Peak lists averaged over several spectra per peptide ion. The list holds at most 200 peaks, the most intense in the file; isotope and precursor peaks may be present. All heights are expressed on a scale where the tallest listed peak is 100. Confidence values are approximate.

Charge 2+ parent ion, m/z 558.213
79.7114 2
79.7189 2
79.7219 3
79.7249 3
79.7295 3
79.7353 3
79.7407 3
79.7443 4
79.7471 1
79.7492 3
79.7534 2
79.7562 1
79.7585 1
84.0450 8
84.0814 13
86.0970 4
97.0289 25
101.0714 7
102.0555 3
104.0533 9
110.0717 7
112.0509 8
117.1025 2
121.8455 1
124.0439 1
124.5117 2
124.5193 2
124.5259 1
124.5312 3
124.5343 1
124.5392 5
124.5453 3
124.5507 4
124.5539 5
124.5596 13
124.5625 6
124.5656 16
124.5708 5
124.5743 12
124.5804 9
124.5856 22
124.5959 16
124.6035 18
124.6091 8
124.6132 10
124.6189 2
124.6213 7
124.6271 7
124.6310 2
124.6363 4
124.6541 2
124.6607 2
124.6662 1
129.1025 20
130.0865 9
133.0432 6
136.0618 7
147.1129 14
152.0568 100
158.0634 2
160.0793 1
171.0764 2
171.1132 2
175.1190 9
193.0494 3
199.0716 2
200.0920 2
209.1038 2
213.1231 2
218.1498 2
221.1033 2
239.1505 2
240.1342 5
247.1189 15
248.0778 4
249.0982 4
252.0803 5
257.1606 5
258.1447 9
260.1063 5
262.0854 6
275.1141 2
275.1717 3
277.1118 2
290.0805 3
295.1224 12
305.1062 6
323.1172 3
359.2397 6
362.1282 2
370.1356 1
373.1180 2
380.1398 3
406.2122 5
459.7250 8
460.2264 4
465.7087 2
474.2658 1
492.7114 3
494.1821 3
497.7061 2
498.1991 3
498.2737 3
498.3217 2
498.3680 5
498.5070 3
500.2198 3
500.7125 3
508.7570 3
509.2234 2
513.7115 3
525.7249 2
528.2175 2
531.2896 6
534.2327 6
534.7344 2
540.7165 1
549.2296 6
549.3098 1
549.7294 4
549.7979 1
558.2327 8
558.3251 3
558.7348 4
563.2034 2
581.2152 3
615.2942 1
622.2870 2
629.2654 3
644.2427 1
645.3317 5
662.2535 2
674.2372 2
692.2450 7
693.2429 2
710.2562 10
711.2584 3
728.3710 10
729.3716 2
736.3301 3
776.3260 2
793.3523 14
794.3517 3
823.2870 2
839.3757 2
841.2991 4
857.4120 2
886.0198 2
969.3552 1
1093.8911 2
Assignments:
mz,ion
175.1190,y1+ +R
359.2397,y3+ +AI
474.2658,y4+ +D
531.2896,y5+ +G
645.3317,y6+ +N
290.0805,b2+ +C[Carbamidomethyl]E
728.3710,y7-H3PO4+
857.4120,y8-H3PO4+
373.1180,b3-H3PO4+
133.0432,a1+
262.0854,a2+
509.2234,prec-H3PO4++
84.0450,E-H2O immonium
86.0970,L/I immonium
102.0555,E immonium
729.3716,y7-H3PO4+ M+1
Proposed peptide: C[Carbamidomethyl]ET[Phospho]NGDAIR (fairly confident)
Elemental formula: C39H67N14O20PS
Theoretical neutral mass: 1114.4114 Da
Share of listed intensity explained: 9%

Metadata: Species sampled: Escherichia coli. Fragmentation by HCD.